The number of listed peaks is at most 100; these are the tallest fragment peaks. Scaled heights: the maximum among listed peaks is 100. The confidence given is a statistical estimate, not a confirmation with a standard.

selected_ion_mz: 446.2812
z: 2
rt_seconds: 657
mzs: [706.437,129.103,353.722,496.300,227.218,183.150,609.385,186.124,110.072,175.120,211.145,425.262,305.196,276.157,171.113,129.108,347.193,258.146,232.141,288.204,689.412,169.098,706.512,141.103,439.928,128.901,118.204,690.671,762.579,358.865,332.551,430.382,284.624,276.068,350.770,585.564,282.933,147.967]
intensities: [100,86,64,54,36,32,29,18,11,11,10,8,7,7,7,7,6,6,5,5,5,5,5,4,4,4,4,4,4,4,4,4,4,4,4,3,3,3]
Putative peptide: GKPIAHLR
Posterior probability: 0.99
PTMs: none; Molecular formula: C40H70N14O9; Calculated monoisotopic mass: 890.5450 Da; Precursor error: +3.2 ppm; Matched intensity: 62%; Backbone bonds with an ion: 6 of 7
Peak assignments: 110.072 [imm. H], 169.098 [b2-NH3], 175.120 [y1], 183.150 [internal PI-CO], 186.124 [b2], 211.145 [internal PI], 288.204 [y2], 305.196 [y5²⁺], 353.722 [y6²⁺], 425.262 [y3], 496.300 [y4], 609.385 [y5], 689.412 [y6-NH3], 706.437 [y6]

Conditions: Sample from Danio rerio. Digestion enzyme: trypsin. MS2 fragmentation method: HCD.